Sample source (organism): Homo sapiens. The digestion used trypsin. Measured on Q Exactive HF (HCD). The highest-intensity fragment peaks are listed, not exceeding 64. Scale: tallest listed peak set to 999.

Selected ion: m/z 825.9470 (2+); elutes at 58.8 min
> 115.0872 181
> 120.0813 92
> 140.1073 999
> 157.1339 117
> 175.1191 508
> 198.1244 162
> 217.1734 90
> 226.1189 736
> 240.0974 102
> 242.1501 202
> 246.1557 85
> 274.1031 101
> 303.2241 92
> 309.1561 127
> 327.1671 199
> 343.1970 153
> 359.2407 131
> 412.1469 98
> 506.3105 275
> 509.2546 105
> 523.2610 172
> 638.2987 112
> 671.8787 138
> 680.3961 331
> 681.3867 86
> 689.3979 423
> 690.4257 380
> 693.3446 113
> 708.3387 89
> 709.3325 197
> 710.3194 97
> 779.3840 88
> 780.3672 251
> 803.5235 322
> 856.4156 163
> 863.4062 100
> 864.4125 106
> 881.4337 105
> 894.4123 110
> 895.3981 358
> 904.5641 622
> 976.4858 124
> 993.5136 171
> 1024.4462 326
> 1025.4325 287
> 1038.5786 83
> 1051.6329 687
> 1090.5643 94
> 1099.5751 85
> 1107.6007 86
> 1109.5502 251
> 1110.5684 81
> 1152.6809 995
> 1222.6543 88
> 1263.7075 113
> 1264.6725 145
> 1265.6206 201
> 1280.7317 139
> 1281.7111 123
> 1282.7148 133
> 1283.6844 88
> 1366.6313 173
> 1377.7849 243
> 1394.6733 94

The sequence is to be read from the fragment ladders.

Since the precursor at m/z 825.9470 has charge 2+, its neutral mass is 1649.879 Da.

The y-ion series, read from the C-terminus, with a start of 19.018 (water plus a proton):
y1 175.1191: +156.1013 = R
y ion 359.2407: +184.1216 = perhaps A + L/I (order unknown)
y ion 506.3105: +147.0698 = F
y ion 690.4257: +184.1152 = perhaps A + L/I (order unknown)
y ion 803.5235: +113.0978 = L/I
y ion 904.5641: +101.0406 = T
y ion 1051.6329: +147.0688 = F
y ion 1152.6809: +101.0480 = T
y ion 1280.7317: +128.0508 = Q
y ion 1377.7849: +97.0532 = P
Delta mass, final y ion to intact peptide (MH+): 273.10 = perhaps S + W (order unknown)

From these steps alone: <273.10>PQTFTL<184.1152>F<184.1216>R. Mass does not tell L from I, so L stands for either.

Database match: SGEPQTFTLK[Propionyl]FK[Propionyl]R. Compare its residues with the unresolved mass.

The gap of 273.10 is SGE, calculated 273.096.
The gap of 184.1152 is K[Propionyl], calculated 184.121.
The gap of 184.1216 is K[Propionyl], calculated 184.121.
The whole peptide comes to 1649.878 Da, against 1649.879 measured.

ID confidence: fairly confident
Identified fragments: y8 at 1152.6809; y7 at 1051.6329; y6 at 904.5641; y1 at 175.1191; y10++ at 689.3979; y4 at 690.4257; y10-H2O++ at 680.3961; y5 at 803.5235; y3 at 506.3105; y10 at 1377.7849; PQT internal at 327.1671; y9 at 1280.7317; y2 at 359.2407; PQT-H2O internal at 309.1561; y9-NH3 at 1263.7075; b3 at 274.1031; F immonium at 120.0813